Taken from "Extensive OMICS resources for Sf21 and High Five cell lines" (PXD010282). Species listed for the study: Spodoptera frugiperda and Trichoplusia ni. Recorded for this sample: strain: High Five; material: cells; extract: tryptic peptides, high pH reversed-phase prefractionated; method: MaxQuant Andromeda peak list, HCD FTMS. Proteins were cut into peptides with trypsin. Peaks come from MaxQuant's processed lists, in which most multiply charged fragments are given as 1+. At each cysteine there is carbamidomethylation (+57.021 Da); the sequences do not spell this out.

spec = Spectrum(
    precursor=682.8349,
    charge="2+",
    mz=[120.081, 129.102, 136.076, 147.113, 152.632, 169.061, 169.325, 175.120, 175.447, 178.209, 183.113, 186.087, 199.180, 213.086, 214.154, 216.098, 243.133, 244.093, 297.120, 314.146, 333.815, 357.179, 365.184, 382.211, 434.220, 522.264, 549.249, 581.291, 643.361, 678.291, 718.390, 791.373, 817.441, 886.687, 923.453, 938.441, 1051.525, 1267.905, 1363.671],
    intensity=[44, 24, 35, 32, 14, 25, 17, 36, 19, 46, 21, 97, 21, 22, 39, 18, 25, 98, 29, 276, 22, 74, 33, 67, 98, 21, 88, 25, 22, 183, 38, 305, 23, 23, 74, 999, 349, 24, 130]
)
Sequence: ANQIFLEDQMR, probability 99%
Modified residues: none
Formula: C58H93N17O19S
Monoisotopic mass: 1363.6554 Da
Precursor error: -0.1 ppm
Explained intensity: 76%
Cleavages seen: 8 of 10
Taxon: Trichoplusia ni
Residues the ladder does not order: A1-N2, Q9-M10
Matched peaks:
m/z 175.120: y1
m/z 434.220: y3
m/z 549.249: y4
m/z 678.291: y5
m/z 791.373: y6
m/z 938.441: y7
m/z 1051.525: y8
m/z 186.087: b2
m/z 314.146: b3
m/z 581.291: y9-18^2
m/z 169.061: b2-17
m/z 297.120: b3-17
m/z 216.098: int(DQ-28)
m/z 243.133: int(LE)
m/z 244.093: int(DQ)
m/z 120.081: F immonium